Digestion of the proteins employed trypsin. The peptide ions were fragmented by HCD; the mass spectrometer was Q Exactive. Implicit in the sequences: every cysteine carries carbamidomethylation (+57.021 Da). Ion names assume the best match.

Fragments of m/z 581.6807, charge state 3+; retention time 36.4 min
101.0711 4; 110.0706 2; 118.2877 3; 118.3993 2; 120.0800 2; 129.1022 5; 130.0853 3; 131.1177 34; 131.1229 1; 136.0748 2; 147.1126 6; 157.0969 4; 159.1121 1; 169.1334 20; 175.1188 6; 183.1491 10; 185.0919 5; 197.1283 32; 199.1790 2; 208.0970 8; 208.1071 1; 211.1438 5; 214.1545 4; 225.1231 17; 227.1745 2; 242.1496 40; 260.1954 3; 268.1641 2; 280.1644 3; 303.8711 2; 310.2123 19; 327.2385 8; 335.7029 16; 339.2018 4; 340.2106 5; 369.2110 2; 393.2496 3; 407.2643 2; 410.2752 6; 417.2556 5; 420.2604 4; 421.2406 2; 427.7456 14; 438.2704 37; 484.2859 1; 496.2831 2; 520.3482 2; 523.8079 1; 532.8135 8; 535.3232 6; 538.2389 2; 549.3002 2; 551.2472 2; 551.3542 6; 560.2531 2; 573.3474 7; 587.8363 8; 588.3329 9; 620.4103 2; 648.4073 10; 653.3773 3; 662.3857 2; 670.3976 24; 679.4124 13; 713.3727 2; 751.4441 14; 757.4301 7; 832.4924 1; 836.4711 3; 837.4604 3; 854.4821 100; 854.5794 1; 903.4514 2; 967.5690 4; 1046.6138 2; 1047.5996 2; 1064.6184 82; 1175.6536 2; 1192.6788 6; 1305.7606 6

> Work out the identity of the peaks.
175.1188,y1 +R
417.2556,y4 +GGK
573.3474,y6 +GV
670.3976,y7 +P
335.7029,y7²⁺
757.4301,y8 +S
854.4821,y9 +P
427.7456,y9²⁺
967.5690,y10 +L
484.2859,y10²⁺
1064.6184,y11 +P
532.8135,y11²⁺
1192.6788,y12 +Q
1305.7606,y13 +L
751.4441,y15²⁺ +PV
242.1496,b2 +LQ
339.2018,b3 +P
438.2704,b4 +V
551.3542,b5 +L
679.4124,b6 +Q
836.4711,y9-H2O
837.4604,y9-NH3
1046.6138,y11-H2O
1047.5996,y11-NH3
523.8079,y11-H2O²⁺
1175.6536,y12-NH3
587.8363,y12-H2O²⁺
588.3329,y12-NH3²⁺
225.1231,b2-NH3
420.2604,b4-H2O
421.2406,b4-NH3
662.3857,b6-NH3
214.1545,a2
410.2752,a4
129.1022,int(GV-CO)
157.0969,int(GV)
169.1334,int(PV-CO)
183.1491,int(PL-CO)
185.0919,int(PS)
197.1283,int(PV)
211.1438,int(PL)
310.2123,int(PVL)
496.2831,int(PGVGGK)
535.3232,int(PVLQP)
549.3002,int(PLPSPG)
648.4073,int(PVLQPL)
101.0711,immonium Q

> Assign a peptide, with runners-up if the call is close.
LQPVLQPLPSPGVGGKR
How sure: confident, 99%

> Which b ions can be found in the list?
b2, b3, b4, b5 and b6.